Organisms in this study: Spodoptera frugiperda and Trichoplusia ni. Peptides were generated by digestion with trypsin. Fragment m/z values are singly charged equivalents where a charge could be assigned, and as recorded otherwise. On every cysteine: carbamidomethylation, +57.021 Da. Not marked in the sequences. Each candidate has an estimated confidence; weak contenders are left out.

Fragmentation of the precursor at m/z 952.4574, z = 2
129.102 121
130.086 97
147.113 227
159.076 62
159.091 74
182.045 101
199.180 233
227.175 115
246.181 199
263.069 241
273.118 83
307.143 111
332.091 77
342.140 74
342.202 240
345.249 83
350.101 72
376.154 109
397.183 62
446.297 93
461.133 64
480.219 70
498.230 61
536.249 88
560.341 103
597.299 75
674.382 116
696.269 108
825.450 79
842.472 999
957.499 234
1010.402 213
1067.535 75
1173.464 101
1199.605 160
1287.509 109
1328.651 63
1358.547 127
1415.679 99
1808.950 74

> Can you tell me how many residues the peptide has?
The peptide is 17 residues long.

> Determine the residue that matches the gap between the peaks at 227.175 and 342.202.
The spacing comes out at 115.027. That corresponds to aspartate (D), residue mass 115.027.

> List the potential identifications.
ILDM[Oxidation]SENQDPANNTVVK
Estimated confidence: 99%

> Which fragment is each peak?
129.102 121 y(1)-H2O
130.086 97 y(1)-NH3
147.113 227 y(1)
159.076 62 ?
159.091 74 ?
182.045 101 ?
199.180 233 a(2)
227.175 115 b(2)
246.181 199 y(2)
263.069 241 int(DM[Oxidation])
273.118 83 ?
307.143 111 ?
332.091 77 int(DM[Oxidation]S-H2O)
342.140 74 ?
342.202 240 b(3)
345.249 83 y(3)
350.101 72 int(DM[Oxidation]S)
376.154 109 int(LDM[Oxidation])
397.183 62 int(PANN)
446.297 93 y(4)
461.133 64 ?
480.219 70 ?
498.230 61 int(PANNT)
536.249 88 ?
560.341 103 y(5)
597.299 75 int(PANNTV)
674.382 116 y(6)
696.269 108 ?
825.450 79 y(8)-NH3
842.472 999 y(8)
957.499 234 y(9)
1010.402 213 ?
1067.535 75 ?
1173.464 101 ?
1199.605 160 y(11)
1287.509 109 ?
1328.651 63 y(12)
1358.547 127 ?
1415.679 99 y(13)
1808.950 74 ?